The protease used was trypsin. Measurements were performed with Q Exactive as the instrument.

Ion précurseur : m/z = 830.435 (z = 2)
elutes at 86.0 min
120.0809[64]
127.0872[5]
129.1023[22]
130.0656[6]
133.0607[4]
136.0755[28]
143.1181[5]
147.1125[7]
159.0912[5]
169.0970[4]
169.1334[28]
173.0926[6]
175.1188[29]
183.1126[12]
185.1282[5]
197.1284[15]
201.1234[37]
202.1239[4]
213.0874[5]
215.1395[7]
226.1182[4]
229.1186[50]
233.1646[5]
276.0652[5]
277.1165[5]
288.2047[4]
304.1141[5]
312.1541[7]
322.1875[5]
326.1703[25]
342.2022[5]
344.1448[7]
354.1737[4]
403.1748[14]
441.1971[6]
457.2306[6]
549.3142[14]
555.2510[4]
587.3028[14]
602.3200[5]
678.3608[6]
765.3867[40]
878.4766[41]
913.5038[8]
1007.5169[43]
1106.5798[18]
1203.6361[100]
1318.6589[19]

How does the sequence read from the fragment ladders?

The precursor appears at m/z 830.435 with charge 2+; its neutral mass is 1658.855 Da.

Stepping through the y ions from the C-terminus, beginning from water plus a proton (19.018):
y1 175.1188: +156.1010 = R
y2 322.1875: +147.0687 = F
y4 549.3142: +227.1267 = a gap that may be A + R, or L/I + N, or Q + V (this step gives no order)
y5 678.3608: +129.0466 = E
y6 765.3867: +87.0259 = S
y7 878.4766: +113.0899 = L/I
y8 1007.5169: +129.0403 = E
y9 1106.5798: +99.0629 = V
y10 1203.6361: +97.0563 = P
y11 1318.6589: +115.0228 = D
Between the last y ion and the whole peptide (MH+): 341.20 = a gap, not read here

The b series goes from the N-terminus, and its starting value is a proton (1.007):
b2 229.1186: +228.1113 = a gap that may be D + L/I, or E + V, or M + P (this step gives no order)
b3 342.2022: +113.0836 = L/I
b4 457.2306: +115.0284 = D

Result: [228.1113 Da]LDPVELSE[227.1267 Da]FR, incomplete where a mass is shown. Any L could be I.

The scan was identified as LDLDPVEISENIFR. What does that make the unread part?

228.1113 Da is LD, whose residues add up to 228.111.
227.1267 Da is NI, whose residues add up to 227.127.
The peptide's calculated mass is 1658.852 Da.

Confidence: confident, 99%
Peaks accounted for: 175.1188 y1 | 322.1875 y2 | 549.3142 y4 | 678.3608 y5 | 765.3867 y6 | 878.4766 y7 | 1007.5169 y8 | 1106.5798 y9 | 1203.6361 y10 | 602.3200 y10^2 | 1318.6589 y11 | 229.1186 b2 | 342.2022 b3 | 457.2306 b4 | 201.1234 a2 | 169.1334 internal PV-28 | 197.1284 internal PV | 213.0874 internal DP | 312.1541 internal DPV | 326.1703 internal LDP | 344.1448 internal DLD | 441.1971 internal DLDP | 120.0809 F immonium